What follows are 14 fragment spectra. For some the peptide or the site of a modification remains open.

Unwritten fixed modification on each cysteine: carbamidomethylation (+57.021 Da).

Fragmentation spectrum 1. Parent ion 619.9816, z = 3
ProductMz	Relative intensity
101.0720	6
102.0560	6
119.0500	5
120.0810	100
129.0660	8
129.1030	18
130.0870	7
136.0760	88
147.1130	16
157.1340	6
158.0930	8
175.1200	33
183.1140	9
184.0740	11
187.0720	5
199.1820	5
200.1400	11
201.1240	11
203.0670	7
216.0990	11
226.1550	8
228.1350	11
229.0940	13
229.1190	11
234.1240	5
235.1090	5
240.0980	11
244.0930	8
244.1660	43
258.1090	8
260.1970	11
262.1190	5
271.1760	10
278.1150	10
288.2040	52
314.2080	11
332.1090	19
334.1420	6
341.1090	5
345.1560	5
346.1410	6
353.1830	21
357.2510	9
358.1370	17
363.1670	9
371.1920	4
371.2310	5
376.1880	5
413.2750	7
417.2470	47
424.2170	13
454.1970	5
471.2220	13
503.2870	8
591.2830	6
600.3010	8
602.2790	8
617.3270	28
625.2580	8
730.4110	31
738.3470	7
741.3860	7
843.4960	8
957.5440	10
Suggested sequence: IDFTNFYNIINNELK (very strong, 99%)
Theoretical neutral mass: 1856.9309 Da
Share of listed intensity explained: 47%
Protein match: aldehyde dehydrogenase (NAD(+)) (NCU09648, Q7S275)
Species: Neurospora crassa
Neutral mass: 1856.923 Da
Peak annotations:
imm E	102.0560
imm F	120.0810
y1-H2O	129.1030
y1-NH3	130.0870
imm Y	136.0760
y1	147.1130
a2	201.1240
b2	229.1190
y2	260.1970
int. FTN-H2O	345.1560
int. NNE	358.1370
int. FTN	363.1670
y3-H2O	371.2310
b3	376.1880
int. INNE	471.2220
y4	503.2870
b5	591.2830
y5-NH3	600.3010
y5	617.3270
y6	730.4110
b6	738.3470
y7	843.4960
y8	957.5440

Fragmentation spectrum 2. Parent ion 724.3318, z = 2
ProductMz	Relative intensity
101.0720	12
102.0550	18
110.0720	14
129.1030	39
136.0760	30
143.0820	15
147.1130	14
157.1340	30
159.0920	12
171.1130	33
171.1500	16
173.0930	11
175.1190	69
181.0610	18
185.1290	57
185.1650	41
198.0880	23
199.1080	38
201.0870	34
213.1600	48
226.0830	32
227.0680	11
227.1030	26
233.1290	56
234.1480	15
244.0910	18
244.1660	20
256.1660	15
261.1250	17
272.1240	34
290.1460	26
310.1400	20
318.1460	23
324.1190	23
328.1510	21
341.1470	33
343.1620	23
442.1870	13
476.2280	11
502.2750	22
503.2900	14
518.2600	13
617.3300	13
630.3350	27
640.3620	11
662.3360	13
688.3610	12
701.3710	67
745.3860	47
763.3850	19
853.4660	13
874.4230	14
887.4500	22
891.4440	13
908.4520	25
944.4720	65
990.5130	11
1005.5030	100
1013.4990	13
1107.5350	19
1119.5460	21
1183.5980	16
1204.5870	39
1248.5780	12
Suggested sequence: QDPYGWAQAQQR (strong, 90%)
Theoretical neutral mass: 1446.6640 Da
Share of listed intensity explained: 32%
Protein match: Small ribosomal subunit protein uS15m (mrps28, Q1K5G1)
Species: Neurospora crassa
Neutral mass: 1446.649 Da
Peak annotations:
a1	101.0720
imm Y	136.0760
imm W	159.0920
y1	175.1190
b2-H2O	226.0830
b2-NH3	227.0680
b2	244.0910
int. PYG	318.1460
b3-NH3	324.1190
b3	341.1470
y4	502.2750
y5	630.3350
y6	701.3710
y7	887.4500
y8	944.4720
y9	1107.5350
y10	1204.5870

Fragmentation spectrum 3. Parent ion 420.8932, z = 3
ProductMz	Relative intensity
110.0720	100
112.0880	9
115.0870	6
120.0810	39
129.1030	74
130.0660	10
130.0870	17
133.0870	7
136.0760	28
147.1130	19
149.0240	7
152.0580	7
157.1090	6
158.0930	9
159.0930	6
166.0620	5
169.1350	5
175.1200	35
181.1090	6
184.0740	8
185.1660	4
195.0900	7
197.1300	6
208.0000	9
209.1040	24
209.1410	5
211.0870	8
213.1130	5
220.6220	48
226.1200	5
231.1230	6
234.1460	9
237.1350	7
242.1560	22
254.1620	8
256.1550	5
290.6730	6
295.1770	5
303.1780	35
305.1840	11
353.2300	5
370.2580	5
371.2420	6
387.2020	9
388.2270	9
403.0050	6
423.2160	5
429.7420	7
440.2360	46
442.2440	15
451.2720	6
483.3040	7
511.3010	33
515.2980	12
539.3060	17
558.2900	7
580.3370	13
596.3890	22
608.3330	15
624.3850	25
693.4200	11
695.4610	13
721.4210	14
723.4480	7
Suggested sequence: RSIT[Phospho]ALVHGAR (weak, 55%); else RS[Phospho]ITALVHGAR (very weak, 35%)
The site of the modification is ambiguous.
Protein match: Vacuolar membrane protease (9G6.250, Q1K7M0)
Species: Neurospora crassa
Neutral mass: 1259.658 Da
Peak annotations (first sequence):
imm H	110.0720
imm R-NH3	112.0880
y1-H2O	157.1090
y1-NH3	158.0930
y1	175.1200
y4²⁺	220.6220
b5-H3PO4²⁺	256.1550
y3	303.1780
y4	440.2360
b5-H3PO4	511.3010
y5	539.3060
b6-H3PO4	624.3850
b7-H3PO4	723.4480

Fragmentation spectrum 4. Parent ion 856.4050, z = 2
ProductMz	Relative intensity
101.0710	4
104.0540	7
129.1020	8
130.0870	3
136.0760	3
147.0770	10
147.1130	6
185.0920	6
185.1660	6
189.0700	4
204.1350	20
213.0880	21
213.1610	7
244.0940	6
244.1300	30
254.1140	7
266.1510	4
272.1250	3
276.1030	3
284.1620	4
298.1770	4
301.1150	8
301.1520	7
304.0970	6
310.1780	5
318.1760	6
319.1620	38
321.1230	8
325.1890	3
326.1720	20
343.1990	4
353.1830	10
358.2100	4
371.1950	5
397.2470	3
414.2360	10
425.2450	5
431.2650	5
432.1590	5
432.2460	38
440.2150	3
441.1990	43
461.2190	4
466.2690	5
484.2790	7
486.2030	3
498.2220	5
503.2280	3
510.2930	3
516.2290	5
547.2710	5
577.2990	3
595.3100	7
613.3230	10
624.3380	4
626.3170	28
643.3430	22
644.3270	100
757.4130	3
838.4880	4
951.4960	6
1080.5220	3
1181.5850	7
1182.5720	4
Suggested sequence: MGDQVTEAQQNSLYK (strong, 90%)
Theoretical neutral mass: 1710.7883 Da
Share of listed intensity explained: 12%
Protein match: DNA-directed RNA polymerase subunit (NCU01638, F5HFM2)
Species: Neurospora crassa
Neutral mass: 1710.795 Da
Peak annotations:
imm Q	101.0710
imm M	104.0540
y1-H2O	129.1020
y1-NH3	130.0870
imm Y	136.0760
y1	147.1130
b2	189.0700
a3	276.1030
b3	304.0970
y2	310.1780
b4	432.1590
y4	510.2930
y5	624.3380
y8	951.4960
y9	1080.5220
y10	1181.5850

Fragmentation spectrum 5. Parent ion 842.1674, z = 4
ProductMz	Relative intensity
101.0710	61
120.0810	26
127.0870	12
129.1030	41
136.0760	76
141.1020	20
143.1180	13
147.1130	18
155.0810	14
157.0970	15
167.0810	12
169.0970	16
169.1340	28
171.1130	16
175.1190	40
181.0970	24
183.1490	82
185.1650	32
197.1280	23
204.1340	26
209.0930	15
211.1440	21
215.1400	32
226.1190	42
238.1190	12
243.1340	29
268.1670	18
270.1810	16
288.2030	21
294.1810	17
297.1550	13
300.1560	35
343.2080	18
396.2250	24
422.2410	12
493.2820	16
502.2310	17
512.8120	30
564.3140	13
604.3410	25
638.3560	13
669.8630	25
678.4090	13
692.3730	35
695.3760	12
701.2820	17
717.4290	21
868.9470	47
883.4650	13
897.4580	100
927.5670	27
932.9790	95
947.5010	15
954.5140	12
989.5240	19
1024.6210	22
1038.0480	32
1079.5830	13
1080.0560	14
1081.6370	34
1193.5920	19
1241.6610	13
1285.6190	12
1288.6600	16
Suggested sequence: APQPVAQPSAYT[Phospho]PIAGPSYNYFAQAPVRPAR (moderate, 65%); else APQPVAQPS[Phospho]AYTPIAGPSYNYFAQAPVRPAR (very weak, 30%)
The site of the modification is ambiguous.
Protein match: Topisomerase II associated protein (NCU06540, Q7S9I6)
Species: Neurospora crassa
Neutral mass: 3364.640 Da
Peak annotations (first sequence):
imm Q	101.0710
imm F	120.0810
int. GP-CO	127.0870
imm Y	136.0760
a2	141.1020
int. VA-CO	143.1180
int. GP	155.0810
b2	169.0970
int. PV-CO	169.1340
int. VA	171.1130
y1	175.1190
int. PI-CO	183.1490
int. PV	197.1280
int. PI	211.1440
int. PQ	226.1190
int. PVA	268.1670
b3	297.1550
y3	343.2080
int. QPVA	396.2250
int. PQPV	422.2410
b5	493.2820
b6	564.3140
y11²⁺	638.3560
y6-NH3	678.4090
b7	692.3730
y12²⁺	695.3760
y15²⁺	868.9470
y16²⁺	897.4580
y17²⁺	932.9790
b10	947.5010
y18²⁺	989.5240
y19²⁺	1038.0480
b12-H3PO4	1193.5920
y24-H3PO4²⁺	1288.6600

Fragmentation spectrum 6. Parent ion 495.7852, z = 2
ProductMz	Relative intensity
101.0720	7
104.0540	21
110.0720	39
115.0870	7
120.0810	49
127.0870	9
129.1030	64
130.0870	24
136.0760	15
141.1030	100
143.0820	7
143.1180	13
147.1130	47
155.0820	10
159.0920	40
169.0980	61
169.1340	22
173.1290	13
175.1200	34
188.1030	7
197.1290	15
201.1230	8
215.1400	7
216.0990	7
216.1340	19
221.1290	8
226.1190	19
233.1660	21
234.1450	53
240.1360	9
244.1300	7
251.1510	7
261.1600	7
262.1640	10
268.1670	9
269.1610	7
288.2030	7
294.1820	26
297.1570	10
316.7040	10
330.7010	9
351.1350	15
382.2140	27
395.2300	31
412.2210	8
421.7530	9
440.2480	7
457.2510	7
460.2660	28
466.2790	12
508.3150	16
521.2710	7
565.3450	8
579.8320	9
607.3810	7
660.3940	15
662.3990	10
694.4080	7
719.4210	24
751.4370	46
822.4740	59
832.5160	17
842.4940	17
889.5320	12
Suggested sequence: APAGSVLTFK (very strong, 99%)
Theoretical neutral mass: 989.5546 Da
Share of listed intensity explained: 52%
Protein match: WD repeat containing protein 57 (NCU09843, Q7S0G9)
Species: Neurospora crassa
Neutral mass: 989.556 Da
Peak annotations:
imm F	120.0810
y1-H2O	129.1030
y1-NH3	130.0870
a2	141.1030
y1	147.1130
b2	169.0980
int. LT-H2O	197.1290
int. LT	215.1400
int. AGS	216.0990
int. PAG	226.1190
b3	240.1360
int. GSV	244.1300
a4	269.1610
y2	294.1820
b4	297.1570
y3	395.2300
int. PAGSV	412.2210
y9²⁺	460.2660
y4	508.3150
y5	607.3810
y6	694.4080
y7	751.4370
y8	822.4740

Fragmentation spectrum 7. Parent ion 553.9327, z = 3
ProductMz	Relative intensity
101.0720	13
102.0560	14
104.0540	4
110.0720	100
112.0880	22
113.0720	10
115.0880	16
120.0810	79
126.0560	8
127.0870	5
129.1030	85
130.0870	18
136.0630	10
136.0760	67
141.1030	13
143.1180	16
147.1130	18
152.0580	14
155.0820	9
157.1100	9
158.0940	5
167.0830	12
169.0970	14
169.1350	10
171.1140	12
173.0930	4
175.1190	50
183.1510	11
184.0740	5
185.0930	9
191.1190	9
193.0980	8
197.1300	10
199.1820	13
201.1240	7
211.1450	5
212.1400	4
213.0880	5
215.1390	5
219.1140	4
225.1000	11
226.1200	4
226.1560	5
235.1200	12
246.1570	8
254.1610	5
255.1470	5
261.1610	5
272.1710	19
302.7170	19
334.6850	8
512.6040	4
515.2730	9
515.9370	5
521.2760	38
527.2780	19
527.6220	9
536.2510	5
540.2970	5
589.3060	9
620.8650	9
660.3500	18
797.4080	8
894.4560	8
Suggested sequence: RRGSQT[Phospho]PHATQNAR (strong, 85%); else RRGS[Phospho]QTPHATQNAR (very weak, 10%)
The site of the modification is ambiguous.
Theoretical neutral mass: 1658.7751 Da
Share of listed intensity explained: 31%
Protein match: Nuclear pore protein (NCU01702, Q7RVQ2)
Species: Neurospora crassa
Neutral mass: 1658.776 Da
Peak annotations (first sequence):
imm Q	101.0720
imm H	110.0720
imm R-NH3	112.0880
b2²⁺	157.1100
y1-NH3	158.0940
y1	175.1190
y2	246.1570
b6-H3PO4²⁺	334.6850
precursor-H3PO4³⁺	521.2760
b9²⁺	536.2510
y5	589.3060
y6	660.3500
y7	797.4080
y8	894.4560

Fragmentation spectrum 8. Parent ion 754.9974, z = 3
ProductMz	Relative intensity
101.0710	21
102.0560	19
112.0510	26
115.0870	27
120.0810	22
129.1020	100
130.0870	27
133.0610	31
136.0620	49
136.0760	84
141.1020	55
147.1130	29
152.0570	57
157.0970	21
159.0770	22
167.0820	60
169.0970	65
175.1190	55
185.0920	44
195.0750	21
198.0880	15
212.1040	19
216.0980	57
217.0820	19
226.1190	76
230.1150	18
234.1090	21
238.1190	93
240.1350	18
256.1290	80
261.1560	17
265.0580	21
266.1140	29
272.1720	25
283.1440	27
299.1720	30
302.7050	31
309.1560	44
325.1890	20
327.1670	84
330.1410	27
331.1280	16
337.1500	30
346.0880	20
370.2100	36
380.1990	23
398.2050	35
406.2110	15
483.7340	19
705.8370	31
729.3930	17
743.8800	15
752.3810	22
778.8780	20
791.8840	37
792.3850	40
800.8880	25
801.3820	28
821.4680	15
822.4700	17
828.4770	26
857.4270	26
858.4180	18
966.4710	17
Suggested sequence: APSAAPS[Phospho]PAAS[Phospho]STSLRDQFNK (very weak, 35%); else APSAAPS[Phospho]PAASS[Phospho]TSLRDQFNK (very weak, 30%); else APSAAPS[Phospho]PAASSTS[Phospho]LRDQFNK (very weak, 15%); else APSAAPS[Phospho]PAASST[Phospho]SLRDQFNK (very weak, 10%)
The site of the modification is ambiguous.
Protein match: Inclusion body clearance protein iml2 (iml2, Q7SA06)
Species: Neurospora crassa
Neutral mass: 2261.970 Da
Peak annotations (first sequence):
imm Q	101.0710
imm F	120.0810
y1-H2O	129.1020
y1-NH3	130.0870
a2	141.1020
y1	147.1130
b2	169.0970
int. SAA-H2O	212.1040
int. SAA	230.1150
b3-H2O	238.1190
int. AAP	240.1350
b3	256.1290
y2	261.1560
a4	299.1720
b4-H2O	309.1560
b4	327.1670
a5	370.2100
b5-H2O	380.1990
b5	398.2050
y14-H3PO4²⁺	752.3810
y14²⁺	801.3820

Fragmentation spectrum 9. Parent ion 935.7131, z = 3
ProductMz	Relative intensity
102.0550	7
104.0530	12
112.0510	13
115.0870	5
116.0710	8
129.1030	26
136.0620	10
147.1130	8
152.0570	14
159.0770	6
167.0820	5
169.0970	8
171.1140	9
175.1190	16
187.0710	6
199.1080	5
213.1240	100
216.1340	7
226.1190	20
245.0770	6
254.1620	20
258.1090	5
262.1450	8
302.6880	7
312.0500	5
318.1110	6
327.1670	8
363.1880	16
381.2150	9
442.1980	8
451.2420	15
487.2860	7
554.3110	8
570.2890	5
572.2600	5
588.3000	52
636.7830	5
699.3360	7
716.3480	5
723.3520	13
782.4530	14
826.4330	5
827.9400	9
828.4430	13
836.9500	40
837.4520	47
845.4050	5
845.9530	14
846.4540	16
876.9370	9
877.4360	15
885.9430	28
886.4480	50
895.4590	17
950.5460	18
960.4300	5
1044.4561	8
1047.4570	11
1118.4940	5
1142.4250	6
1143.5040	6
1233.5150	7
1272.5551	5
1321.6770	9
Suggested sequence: SKTAVS[Phospho]EDEDVEMADASDEQPQTDK (strong, 90%); else SKT[Phospho]AVSEDEDVEMADASDEQPQTDK (very weak, 5%)
The site of the modification is ambiguous.
Theoretical neutral mass: 2804.1219 Da
Share of listed intensity explained: 28%
Protein match: PWWP domain-containing protein (crf4-3, Q7SH45)
Species: Neurospora crassa
Neutral mass: 2804.117 Da
Peak annotations (first sequence):
imm E	102.0550
imm M	104.0530
y1-H2O	129.1030
y1	147.1130
b2-NH3	199.1080
b2	216.1340
int. ADA	258.1090
int. MAD	318.1110
int. PQT	327.1670
y3	363.1880
b5	487.2860
y5-H2O	570.2890
b11-H3PO4²⁺	572.2600
y5	588.3000
b12-H3PO4²⁺	636.7830
y6-NH3	699.3360
y6	716.3480
y7	845.4050
y8	960.4300
b10-H3PO4	1044.4561
y9	1047.4570
y10	1118.4940
b10	1142.4250
b11-H3PO4	1143.5040
y11	1233.5150
b12-H3PO4	1272.5551

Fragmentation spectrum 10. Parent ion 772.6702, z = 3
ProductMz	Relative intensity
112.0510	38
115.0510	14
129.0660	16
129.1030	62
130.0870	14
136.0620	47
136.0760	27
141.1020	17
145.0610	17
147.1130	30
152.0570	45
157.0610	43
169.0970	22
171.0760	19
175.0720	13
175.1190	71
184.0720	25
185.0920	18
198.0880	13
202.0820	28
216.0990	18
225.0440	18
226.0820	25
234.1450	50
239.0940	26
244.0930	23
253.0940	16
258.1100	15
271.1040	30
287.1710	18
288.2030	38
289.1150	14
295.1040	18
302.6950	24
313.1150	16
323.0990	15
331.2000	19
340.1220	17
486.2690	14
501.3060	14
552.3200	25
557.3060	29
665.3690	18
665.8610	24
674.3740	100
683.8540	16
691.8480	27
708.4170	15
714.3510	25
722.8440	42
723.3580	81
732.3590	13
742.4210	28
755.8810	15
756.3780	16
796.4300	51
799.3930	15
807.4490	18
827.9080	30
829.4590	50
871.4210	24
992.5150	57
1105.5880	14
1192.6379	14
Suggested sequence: GGSSSTSGSGSSSSIYSGKAES[Phospho]IR (very strong, 99%)
Theoretical neutral mass: 2314.9914 Da
Share of listed intensity explained: 32%
Protein match: EBDP2 (NCU00346, Q7RZL9)
Species: Neurospora crassa
Neutral mass: 2314.989 Da
Peak annotations:
b2	115.0510
imm Y	136.0760
y1	175.1190
b3-H2O	184.0720
b3	202.0820
b4-H2O	271.1040
y2	288.2030
b4	289.1150
y4-H3PO4	486.2690
y5-H3PO4	557.3060
y13-H3PO4²⁺	683.8540
y7-H3PO4	742.4210
y15-H3PO4²⁺	755.8810
y15-H3PO4²⁺ isotope	756.3780
y16-H3PO4²⁺	799.3930
y17-H3PO4²⁺	827.9080
y8-H3PO4	829.4590
y18-H3PO4²⁺	871.4210
y9-H3PO4	992.5150
y11-H3PO4	1192.6379

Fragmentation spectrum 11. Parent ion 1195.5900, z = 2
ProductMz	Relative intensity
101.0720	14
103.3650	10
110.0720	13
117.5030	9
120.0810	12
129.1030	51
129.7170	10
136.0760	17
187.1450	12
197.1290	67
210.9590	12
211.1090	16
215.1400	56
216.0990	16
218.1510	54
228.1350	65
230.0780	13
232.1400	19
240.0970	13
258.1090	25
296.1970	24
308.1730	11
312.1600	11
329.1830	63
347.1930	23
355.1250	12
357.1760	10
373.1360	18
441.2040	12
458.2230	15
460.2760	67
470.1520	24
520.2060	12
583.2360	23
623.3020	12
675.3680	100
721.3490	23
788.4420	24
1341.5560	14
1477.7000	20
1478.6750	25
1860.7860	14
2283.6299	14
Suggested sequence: ITVQEDNLSEQEDTISQLEAK (strong, 90%)
Theoretical neutral mass: 2389.1496 Da
Share of listed intensity explained: 71%
Protein match: Uncharacterized protein (NCU07192, Q1K5V2)
Species: Neurospora crassa
Neutral mass: 2389.165 Da
Peak annotations:
imm Q	101.0720
y1-H2O	129.1030
a2	187.1450
b2-H2O	197.1290
b2	215.1400
int. SQ	216.0990
y2	218.1510
int. VQ	228.1350
int. DN	230.0780
int. QE-H2O	240.0970
int. QE	258.1090
b3-H2O	296.1970
y3-H2O	329.1830
y3	347.1930
int. QED-H2O	355.1250
int. VQE	357.1760
int. QED	373.1360
int. TVQE	458.2230
y4	460.2760
y6	675.3680
y7	788.4420
y13	1477.7000

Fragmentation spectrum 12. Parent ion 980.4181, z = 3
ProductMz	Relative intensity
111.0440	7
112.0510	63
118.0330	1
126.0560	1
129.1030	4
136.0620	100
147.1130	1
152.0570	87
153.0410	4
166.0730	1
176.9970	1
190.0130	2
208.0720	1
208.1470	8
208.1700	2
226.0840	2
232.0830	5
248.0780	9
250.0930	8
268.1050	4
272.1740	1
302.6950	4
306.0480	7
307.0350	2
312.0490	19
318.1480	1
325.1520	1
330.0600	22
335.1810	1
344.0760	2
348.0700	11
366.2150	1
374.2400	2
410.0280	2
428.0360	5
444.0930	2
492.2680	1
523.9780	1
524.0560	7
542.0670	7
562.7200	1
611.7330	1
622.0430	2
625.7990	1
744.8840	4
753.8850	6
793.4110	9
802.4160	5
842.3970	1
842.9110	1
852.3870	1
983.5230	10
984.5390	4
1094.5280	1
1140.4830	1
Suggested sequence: T[Phospho]M[Oxidation]THTATSNTNPPPS[Phospho]NQPQQQQGGIK (very weak, 10%); else TM[Oxidation]THT[Phospho]ATSNTNPPPS[Phospho]NQPQQQQGGIK (very weak, 10%); else TM[Oxidation]T[Phospho]HTATSNTNPPPS[Phospho]NQPQQQQGGIK (very weak, 10%); else TM[Oxidation]THTATS[Phospho]NTNPPPS[Phospho]NQPQQQQGGIK (very weak, 5%)
The site of the modification is ambiguous.
Neutral mass: 2938.232 Da
Peak annotations (first sequence):
y1-H2O	129.1030
y1	147.1130
y4	374.2400
y9²⁺	492.2680
y14-H3PO4²⁺	744.8840
y15-H3PO4²⁺	793.4110
y15²⁺	842.3970
y9	983.5230

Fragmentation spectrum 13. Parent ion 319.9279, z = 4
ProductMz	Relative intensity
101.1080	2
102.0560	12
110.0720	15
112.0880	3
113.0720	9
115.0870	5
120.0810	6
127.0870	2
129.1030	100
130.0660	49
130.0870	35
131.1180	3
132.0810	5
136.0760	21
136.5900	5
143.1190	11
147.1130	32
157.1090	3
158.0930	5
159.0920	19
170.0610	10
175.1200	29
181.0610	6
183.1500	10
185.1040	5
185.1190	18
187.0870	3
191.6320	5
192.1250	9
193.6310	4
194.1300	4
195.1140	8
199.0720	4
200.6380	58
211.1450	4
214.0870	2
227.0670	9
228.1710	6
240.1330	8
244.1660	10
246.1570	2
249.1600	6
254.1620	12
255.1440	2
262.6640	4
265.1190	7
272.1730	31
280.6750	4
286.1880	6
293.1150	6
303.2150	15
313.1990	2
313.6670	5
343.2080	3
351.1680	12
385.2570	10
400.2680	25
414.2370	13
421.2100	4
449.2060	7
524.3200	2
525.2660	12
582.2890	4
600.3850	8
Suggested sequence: VKEYIEDPRK (strong, 90%)
Theoretical neutral mass: 1275.6823 Da
Share of listed intensity explained: 46%
Protein match: dihydrolipoyllysine-residue succinyltransferase (NCU02438, Q7S3Y3)
Species: Neurospora crassa
Neutral mass: 1275.682 Da
Peak annotations:
imm K	101.1080
imm E	102.0560
imm R-NH3	112.0880
y1-H2O	129.1030
y1-NH3	130.0870
imm Y	136.0760
y1	147.1130
y3-NH3²⁺	192.1250
y3²⁺	200.6380
b2-NH3	211.1450
b2	228.1710
y2-NH3	286.1880
y2	303.2150
y5-H2O²⁺	313.6670
y3	400.2680
int. KEY	421.2100
y8²⁺	525.2660

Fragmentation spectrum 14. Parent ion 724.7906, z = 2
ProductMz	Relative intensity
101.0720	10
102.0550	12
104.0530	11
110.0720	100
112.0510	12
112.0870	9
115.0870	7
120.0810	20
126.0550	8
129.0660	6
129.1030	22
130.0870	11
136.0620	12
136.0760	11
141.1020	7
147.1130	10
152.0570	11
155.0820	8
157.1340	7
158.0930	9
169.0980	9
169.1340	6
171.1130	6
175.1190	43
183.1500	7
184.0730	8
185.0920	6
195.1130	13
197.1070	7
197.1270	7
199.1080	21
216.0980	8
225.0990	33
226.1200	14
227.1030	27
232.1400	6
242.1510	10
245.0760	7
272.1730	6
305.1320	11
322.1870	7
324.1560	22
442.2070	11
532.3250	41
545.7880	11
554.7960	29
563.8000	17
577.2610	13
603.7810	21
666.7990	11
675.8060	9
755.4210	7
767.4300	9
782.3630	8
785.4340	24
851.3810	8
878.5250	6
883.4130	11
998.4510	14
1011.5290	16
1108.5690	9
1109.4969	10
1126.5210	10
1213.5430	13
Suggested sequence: HSQFS[Phospho]GSQFMGR (strong, 95%)
Theoretical neutral mass: 1447.5704 Da
Share of listed intensity explained: 34%
Protein match: chitin synthase (chs-5, Q7RVP6)
Species: Neurospora crassa
Neutral mass: 1447.567 Da
Peak annotations:
imm Q	101.0720
imm M	104.0530
imm H	110.0720
imm R-NH3	112.0870
imm F	120.0810
y1-NH3	158.0930
y1	175.1190
a2	197.1070
b2	225.0990
y2	232.1400
precursor-H3PO4²⁺	675.8060
y7	782.3630
y8-H3PO4	851.3810
y9-H3PO4	998.4510
y10-H3PO4	1126.5210
y11-H3PO4	1213.5430

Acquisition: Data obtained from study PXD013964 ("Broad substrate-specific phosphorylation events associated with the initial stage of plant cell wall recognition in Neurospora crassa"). The sample was prepared from Neurospora crassa. Peptides were produced with trypsin as the protease. Data were collected on Q Exactive.